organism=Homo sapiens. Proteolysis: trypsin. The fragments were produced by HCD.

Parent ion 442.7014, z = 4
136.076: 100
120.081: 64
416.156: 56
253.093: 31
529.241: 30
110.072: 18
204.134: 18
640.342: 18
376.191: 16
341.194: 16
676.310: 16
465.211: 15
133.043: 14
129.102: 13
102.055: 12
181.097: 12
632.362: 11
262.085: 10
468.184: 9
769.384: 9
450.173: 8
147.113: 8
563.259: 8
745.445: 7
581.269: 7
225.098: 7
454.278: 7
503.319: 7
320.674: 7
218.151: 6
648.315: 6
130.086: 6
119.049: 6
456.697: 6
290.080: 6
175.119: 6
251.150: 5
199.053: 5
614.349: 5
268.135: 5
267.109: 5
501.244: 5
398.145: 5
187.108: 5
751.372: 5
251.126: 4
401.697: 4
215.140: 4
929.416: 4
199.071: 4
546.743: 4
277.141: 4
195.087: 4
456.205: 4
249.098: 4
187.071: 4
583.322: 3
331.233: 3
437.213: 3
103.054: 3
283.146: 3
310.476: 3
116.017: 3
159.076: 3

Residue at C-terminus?
K, lysine.

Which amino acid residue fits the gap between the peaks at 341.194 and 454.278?
gap=113.084; residue=leucine or isoleucine (L/I); residue mass=113.084

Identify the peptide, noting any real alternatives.
1. DHYIFYC[Carbamidomethyl]EGELHGK | 99%

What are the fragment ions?
136.076: Y immonium
120.081: F immonium
416.156: b3
253.093: b2
529.241: b4
110.072: H immonium
204.134: y2
640.342: y6
376.191: y7-18^2+
341.194: y3
676.310: b5
465.211: y8^2+
133.043: C(cam) immonium
129.102: y1-18
102.055: E immonium
262.085: internal-C[Carbamidomethyl]E-28
769.384: y7
147.113: y1
225.098: a2
454.278: y4
320.674: y6^2+
648.315: a5
130.086: y1-17
456.697: y8-17^2+
290.080: internal-C[Carbamidomethyl]E
251.150: internal-LH
501.244: a4
398.145: b3-18
187.108: y2-17
751.372: y7-18
929.416: y8
546.743: y9^2+
195.087: internal-HG
456.205: y8-18^2+
187.071: internal-EG
583.322: y5
437.213: internal-GELH
310.476: y8^3+
159.076: internal-EG-28
Probable second peptide in the scan: EHNSILETALAK/3 at m/z 442.57, with y2 218.151, b2 267.109, y3 331.233, b4 468.184, y5 503.319, b5 581.269, y6 632.362, y7 745.445